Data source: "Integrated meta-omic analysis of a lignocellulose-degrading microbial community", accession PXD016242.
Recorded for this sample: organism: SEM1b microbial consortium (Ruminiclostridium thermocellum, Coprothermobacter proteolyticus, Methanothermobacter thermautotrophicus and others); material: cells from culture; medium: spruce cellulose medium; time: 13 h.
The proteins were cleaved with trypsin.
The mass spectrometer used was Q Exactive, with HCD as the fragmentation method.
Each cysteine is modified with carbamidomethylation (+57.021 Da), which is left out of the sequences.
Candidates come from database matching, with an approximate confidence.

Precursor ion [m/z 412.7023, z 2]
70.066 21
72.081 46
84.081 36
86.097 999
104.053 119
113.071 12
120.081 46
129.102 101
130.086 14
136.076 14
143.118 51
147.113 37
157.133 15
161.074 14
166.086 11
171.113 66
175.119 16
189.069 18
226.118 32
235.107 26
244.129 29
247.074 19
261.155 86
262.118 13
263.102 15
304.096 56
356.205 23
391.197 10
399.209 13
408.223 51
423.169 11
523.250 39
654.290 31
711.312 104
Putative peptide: LGMDFNK
Certainty: very high, 99%
Modified residues: none
Elemental formula: C36H57N9O11S
Monoisotopic mass: 823.3898 Da
Share of listed intensity explained: 90%
Bonds covered: 6 of 6
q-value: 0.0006
Taxon: Coprothermobacter proteolyticus
Observed mass: 823.390 Da
Annotation:
mz,ion
84.081,imm. K-NH3
86.097,imm. L/I
104.053,imm. M
120.081,imm. F
129.102,y1-H2O
130.086,y1-NH3
143.118,a2
147.113,y1
161.074,internal GM-CO
171.113,b2
189.069,internal GM
235.107,internal DF-CO
244.129,y2-NH3
247.074,internal MD
261.155,y2
262.118,internal FN
263.102,internal DF
304.096,internal GMD
391.197,y3-NH3
408.223,y3
523.250,y4
654.290,y5
711.312,y6